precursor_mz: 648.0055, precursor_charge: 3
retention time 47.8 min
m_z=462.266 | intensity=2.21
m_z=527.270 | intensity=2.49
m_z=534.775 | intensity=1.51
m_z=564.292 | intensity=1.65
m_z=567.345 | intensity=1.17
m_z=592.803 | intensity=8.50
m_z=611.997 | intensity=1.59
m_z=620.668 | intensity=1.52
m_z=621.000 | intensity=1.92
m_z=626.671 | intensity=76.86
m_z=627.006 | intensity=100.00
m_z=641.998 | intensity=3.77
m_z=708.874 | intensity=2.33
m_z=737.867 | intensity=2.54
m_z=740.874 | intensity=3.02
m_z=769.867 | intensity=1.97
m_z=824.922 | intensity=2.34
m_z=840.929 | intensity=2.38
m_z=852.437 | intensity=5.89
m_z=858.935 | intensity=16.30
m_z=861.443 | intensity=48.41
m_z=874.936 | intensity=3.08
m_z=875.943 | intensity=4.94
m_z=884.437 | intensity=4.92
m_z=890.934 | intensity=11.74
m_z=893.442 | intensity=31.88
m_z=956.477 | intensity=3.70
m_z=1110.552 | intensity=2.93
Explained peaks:
- 462.266: y4
- 527.270: y9-NH3²⁺
- 564.292: y10²⁺
- 567.345: b2
- 626.671: parent-CH4SO³⁺
- 627.006: parent-CH4SO³⁺ M+1
- 641.998: parent-H2O³⁺
- 737.867: y13-CH4SO²⁺
- 740.874: b10²⁺
- 769.867: y13²⁺
- 840.929: b12²⁺
- 956.477: y8-NH3
- 1110.552: y10-NH3
Ranked matches:
  [TMTpro]-VYTM[Oxidation]GPPREELSSR	90%
Modified residues: a TMTpro tag on the N-terminus and oxidation on M4 | Elemental formula: C77[13C]7H137N21[15N]2O27S | Precursor error: -0.2 ppm | Bond coverage: 5 of 13 | Observed mass: 1940.995 Da

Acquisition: The sample is from Homo sapiens. Sample conditions: strain: NCI-H358; material: cells; mixed: parental and AMG510-resistant cells, untreated or AMG510-treated, 3 replicates each. The enzyme used for digestion was trypsin. Measured on Q Exactive.